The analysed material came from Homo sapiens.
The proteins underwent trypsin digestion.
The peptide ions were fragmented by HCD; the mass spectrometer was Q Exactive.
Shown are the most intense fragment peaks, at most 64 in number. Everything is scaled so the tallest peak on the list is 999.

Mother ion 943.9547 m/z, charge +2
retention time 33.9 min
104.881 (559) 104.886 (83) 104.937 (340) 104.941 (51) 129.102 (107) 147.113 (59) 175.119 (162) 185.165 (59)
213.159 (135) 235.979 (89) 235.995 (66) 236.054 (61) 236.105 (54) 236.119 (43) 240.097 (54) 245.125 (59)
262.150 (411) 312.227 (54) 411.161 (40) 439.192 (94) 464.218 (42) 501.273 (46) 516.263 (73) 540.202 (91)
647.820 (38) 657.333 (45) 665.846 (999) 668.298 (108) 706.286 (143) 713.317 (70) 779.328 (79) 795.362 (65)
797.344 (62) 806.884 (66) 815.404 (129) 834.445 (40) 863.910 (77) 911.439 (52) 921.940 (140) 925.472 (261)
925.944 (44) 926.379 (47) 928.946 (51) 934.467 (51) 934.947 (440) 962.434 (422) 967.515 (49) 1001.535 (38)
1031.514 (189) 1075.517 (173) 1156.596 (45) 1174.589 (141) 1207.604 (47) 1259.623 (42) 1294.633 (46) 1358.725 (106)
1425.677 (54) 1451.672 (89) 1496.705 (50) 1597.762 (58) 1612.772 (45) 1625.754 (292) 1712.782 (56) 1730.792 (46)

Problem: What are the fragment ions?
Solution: 175.119 y1 +R, 262.150 y2 +S, 962.434 y9, 1075.517 y10 +L, 1174.589 y11 +V, 665.846 y12++ +R, 815.404 y15++ +PSD, 713.317 b6, 925.472 b8 +VL, 1207.604 b11 +PAN, 1294.633 b12 +S, 647.820 b12++, 1425.677 b13 +M, 1496.705 b14 +A, 1625.754 b15 +E, 1712.782 b16 +S, 245.125 y2-NH3, 657.333 y12-NH3++, 1612.772 y15-NH3, 806.884 y15-NH3++, 863.910 y16-NH3++, 240.097 b2-H2O, 795.362 b7-NH3, 1597.762 a15, 934.947 parent-H2O++, 185.165 internal VL-CO, 213.159 internal VL

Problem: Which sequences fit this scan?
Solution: (+42.01)-TNPSDRVLPANSMAESR
Confidence: 0.99

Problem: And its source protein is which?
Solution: Plasma membrane calcium-transporting ATPase 4 (ATP2B4, P23634), residues 2 to 18.

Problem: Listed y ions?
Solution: y1, y2, y9, y10, y11, y12 and y15.